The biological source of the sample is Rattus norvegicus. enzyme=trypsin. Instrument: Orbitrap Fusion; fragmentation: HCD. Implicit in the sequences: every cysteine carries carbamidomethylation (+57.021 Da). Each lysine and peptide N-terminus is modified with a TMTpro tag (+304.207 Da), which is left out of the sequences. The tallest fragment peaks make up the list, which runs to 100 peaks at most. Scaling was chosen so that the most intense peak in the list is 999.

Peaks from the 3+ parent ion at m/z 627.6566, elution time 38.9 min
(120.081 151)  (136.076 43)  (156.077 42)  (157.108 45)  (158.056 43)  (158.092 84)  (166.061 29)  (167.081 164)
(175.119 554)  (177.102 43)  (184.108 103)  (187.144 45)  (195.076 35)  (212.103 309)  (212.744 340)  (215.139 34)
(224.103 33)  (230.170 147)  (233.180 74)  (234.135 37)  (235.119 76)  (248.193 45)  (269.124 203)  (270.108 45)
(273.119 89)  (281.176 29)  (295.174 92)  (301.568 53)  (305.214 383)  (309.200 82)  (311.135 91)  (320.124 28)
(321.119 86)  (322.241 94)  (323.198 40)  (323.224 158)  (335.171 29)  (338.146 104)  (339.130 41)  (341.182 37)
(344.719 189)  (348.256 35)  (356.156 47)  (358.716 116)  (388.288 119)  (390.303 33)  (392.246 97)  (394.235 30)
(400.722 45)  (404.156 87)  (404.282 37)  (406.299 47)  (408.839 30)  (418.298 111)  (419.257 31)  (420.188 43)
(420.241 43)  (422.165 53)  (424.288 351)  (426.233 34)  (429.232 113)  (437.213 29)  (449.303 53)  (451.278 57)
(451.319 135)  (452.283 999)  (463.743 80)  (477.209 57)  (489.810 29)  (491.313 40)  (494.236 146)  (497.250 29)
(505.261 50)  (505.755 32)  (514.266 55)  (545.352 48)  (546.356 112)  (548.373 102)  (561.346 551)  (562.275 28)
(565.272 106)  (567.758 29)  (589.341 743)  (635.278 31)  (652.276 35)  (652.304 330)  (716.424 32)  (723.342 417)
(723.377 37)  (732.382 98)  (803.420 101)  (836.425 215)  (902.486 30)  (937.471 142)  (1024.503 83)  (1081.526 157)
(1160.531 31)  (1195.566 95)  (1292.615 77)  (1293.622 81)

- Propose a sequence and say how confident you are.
  1. FHPNGSTLASAGFDR (prob. 99%)

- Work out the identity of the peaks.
  452.283 = b1, 589.341 = b2, 175.119 = y1, 561.346 = a2, 723.342 = y7, 305.214 = tag ion, 424.288 = a1, 652.304 = y6, 212.103 = PN internal, 836.425 = y8, 269.124 = PNG internal, 1081.526 = y11, 120.081 = Imm-F, 494.236 = y4, 937.471 = y9, 429.232 = b5++, 565.272 = y5, 184.108 = PN-CO internal, 1195.566 = y12, 295.174 = b2++, 273.119 = y2-NH3, 158.092 = y1-NH3, 1024.503 = y10, 1293.622 = y13 isotope, 463.743 = b6-H2O++, 1292.615 = y13, 235.119 = HP internal, 477.209 = y4-NH3, 514.266 = b7-H2O++, 356.156 = PNGS internal, 187.144 = TL-CO internal, 400.722 = b4++, 157.108 = y1-H2O, 420.188 = y3-NH3, 215.139 = TL internal, 635.278 = y6-NH3, 437.213 = y3, 320.124 = GFD internal

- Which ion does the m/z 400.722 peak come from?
  The peak at m/z 400.722 is assigned to b4++, which represents the first 4 residues (FHPN), charge 2+.

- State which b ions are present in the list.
  b1, b2, b4 and b5.

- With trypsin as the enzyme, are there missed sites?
  None were missed.